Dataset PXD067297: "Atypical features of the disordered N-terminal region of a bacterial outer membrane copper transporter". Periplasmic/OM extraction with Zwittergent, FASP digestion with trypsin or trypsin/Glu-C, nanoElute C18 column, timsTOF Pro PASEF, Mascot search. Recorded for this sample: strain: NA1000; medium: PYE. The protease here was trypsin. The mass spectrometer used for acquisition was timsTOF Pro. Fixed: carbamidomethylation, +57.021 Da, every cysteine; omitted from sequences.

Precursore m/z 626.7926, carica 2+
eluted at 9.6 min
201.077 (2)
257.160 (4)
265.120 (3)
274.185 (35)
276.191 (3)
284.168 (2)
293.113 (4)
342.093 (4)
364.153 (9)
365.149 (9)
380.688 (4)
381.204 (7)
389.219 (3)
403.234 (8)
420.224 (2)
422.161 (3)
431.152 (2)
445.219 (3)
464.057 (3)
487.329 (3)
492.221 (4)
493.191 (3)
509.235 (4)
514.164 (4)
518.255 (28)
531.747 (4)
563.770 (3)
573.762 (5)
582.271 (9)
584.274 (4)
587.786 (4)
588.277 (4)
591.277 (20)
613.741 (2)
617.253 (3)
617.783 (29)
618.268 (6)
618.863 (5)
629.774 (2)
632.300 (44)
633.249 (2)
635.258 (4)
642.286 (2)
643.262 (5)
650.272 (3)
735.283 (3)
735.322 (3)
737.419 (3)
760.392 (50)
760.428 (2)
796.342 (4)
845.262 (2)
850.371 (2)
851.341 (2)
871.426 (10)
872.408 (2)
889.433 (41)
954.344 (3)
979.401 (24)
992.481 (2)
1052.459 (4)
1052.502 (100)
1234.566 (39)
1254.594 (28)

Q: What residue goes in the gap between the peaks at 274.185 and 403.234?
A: The spacing comes out at 129.049. That corresponds to glutamate (E), residue mass 129.043.

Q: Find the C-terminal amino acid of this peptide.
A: Arginine (R).

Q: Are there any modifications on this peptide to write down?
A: None to report.

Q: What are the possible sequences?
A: AEYEKNDEVR (0.99)

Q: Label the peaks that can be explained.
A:
m/z 257.160: y2-NH3
m/z 265.120: int(EY-CO)
m/z 274.185: y2
m/z 293.113: int(EY)
m/z 364.153: b3
m/z 403.234: y3
m/z 445.219: y7++
m/z 493.191: b4
m/z 518.255: y4
m/z 582.271: y9-H2O++
m/z 591.277: y9++
m/z 617.783: p-H2O++
m/z 618.268: p-NH3++
m/z 632.300: y5
m/z 735.322: b6
m/z 760.392: y6
m/z 850.371: b7
m/z 871.426: y7-H2O
m/z 872.408: y7-NH3
m/z 889.433: y7
m/z 979.401: b8
m/z 1052.502: y8

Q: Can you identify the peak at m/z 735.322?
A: Peak at m/z 735.322, assigned b6: the first 6 residues (AEYEKN), charge 1+.

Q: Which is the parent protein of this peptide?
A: TonB-dependent outer membrane receptor ChvT (chvT, A0A0H3CCA6), residues 221 to 230.

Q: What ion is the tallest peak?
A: The ion y8 accounts for m/z 1052.502: the last 8 residues (YEKNDEVR), charge 1+.

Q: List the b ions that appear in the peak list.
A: b3, b4, b6, b7 and b8.